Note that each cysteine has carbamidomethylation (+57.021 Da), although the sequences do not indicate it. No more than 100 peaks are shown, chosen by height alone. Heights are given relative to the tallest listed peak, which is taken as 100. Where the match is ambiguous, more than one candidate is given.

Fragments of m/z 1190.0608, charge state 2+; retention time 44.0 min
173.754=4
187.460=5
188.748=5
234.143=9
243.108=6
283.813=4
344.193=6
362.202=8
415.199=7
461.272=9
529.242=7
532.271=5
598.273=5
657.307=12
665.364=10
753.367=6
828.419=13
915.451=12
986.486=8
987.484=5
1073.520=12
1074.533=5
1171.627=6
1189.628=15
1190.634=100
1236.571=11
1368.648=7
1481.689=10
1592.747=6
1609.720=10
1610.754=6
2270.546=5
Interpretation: DLWNQIQNMYSASYGFVQSK - near certain, 99%
Mods: none | Molecular formula: C107H155N27O33S | Monoisotopic mass: 2378.1001 Da | Precursor error: +2.9 ppm | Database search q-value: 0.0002 | Precursor neutral mass: 2378.107 Da | Stretches of unproven order: D1-W3, N8-M9, G15-F16, S19-K20
Fragment annotation: 828.419 is y7, 1073.520 is y10, 657.307 is b5, 915.451 is y8, 1236.571 is y11, 1481.689 is y13, 1609.720 is y14, 665.364 is y6, 461.272 is y4, 234.143 is y2, 362.202 is y3, 986.486 is y9, 415.199 is b3, 529.242 is b4, 243.108 is int. NQ, 753.367 is b6-17, 344.193 is y3-18, 987.484 is y9 isotope, 1074.533 is y10 isotope

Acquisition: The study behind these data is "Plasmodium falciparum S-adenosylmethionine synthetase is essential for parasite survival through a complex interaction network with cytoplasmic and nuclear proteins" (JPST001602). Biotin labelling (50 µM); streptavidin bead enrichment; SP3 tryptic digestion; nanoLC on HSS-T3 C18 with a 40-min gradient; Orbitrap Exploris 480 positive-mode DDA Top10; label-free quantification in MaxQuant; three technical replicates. The sample: organism: Plasmodium falciparum; strain: NF54; extract: streptavidin pull-down of biotinylated proteins; method: nanoLC-MS/MS Orbitrap Exploris 480 DDA positive mode. The protein sample was treated with trypsin for digestion. Peptides were fragmented with HCD.